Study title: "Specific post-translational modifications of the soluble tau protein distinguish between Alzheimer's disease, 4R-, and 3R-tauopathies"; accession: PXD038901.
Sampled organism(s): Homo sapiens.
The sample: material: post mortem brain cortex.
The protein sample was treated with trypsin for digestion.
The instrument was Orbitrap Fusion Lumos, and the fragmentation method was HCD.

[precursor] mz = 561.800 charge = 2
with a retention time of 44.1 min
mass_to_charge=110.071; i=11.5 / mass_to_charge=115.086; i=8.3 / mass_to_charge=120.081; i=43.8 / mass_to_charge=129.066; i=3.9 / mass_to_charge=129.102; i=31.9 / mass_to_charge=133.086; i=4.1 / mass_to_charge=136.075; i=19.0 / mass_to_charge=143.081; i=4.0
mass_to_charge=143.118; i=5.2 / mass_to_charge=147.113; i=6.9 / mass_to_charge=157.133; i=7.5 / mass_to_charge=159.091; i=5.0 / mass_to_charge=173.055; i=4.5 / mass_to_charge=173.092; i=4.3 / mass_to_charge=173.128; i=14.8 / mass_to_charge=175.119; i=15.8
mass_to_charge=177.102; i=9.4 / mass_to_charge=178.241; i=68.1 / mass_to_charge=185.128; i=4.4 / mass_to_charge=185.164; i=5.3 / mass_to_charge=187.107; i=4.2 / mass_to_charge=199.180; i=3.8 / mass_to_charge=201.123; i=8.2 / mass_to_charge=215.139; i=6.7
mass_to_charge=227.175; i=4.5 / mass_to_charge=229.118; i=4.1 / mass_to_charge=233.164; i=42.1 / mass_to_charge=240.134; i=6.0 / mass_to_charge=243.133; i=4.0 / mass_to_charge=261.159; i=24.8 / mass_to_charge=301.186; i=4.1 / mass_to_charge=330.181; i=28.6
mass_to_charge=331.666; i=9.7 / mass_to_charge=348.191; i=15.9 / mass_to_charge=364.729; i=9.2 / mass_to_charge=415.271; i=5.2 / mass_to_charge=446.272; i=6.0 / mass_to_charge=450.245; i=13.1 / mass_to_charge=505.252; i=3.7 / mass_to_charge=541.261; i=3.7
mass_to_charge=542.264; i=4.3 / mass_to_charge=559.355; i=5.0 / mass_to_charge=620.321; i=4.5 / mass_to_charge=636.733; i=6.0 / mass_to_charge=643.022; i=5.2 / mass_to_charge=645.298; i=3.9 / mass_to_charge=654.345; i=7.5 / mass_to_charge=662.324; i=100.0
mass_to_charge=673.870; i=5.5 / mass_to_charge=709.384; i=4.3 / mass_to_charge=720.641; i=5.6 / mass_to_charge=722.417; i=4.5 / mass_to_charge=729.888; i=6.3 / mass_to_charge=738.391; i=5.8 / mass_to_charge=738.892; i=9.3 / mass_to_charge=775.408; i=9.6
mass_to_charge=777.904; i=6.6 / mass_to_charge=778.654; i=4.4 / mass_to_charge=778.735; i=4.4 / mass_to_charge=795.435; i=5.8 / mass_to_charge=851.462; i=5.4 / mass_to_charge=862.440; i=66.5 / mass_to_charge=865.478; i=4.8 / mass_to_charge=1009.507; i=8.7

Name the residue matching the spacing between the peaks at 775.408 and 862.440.
Between the peaks lies a gap of 87.032, matching serine (S), for which the residue mass is 87.032.

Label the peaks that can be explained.
| m/z | ion |
|---|---|
| 175.12 | y1 +R |
| 450.25 | y3 +FQ |
| 662.32 | y5 +PD |
| 331.67 | y5++ |
| 775.41 | y6 +I |
| 862.44 | y7 +S |
| 1009.51 | y8 +F |
| 505.25 | y8++ |
| 261.16 | b2 +LF |
| 348.19 | b3 +S |
| 645.30 | y5-NH3 |
| 330.18 | b3-H2O |
| 233.16 | a2 |
| 173.13 | internal SI-CO |
| 201.12 | internal SI |
| 120.08 | F immonium |

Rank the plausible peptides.
LFSIPDFQR
Probability correct: 99%

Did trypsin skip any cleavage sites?
There are none.

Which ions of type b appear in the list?
b2 and b3.

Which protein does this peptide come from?
Ubiquitin carboxyl-terminal hydrolase 5 (USP5, P45974), residues 344 to 352.

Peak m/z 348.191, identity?
m/z 348.191 corresponds to b3, i.e. the first 3 residues (LFS), charge 1+.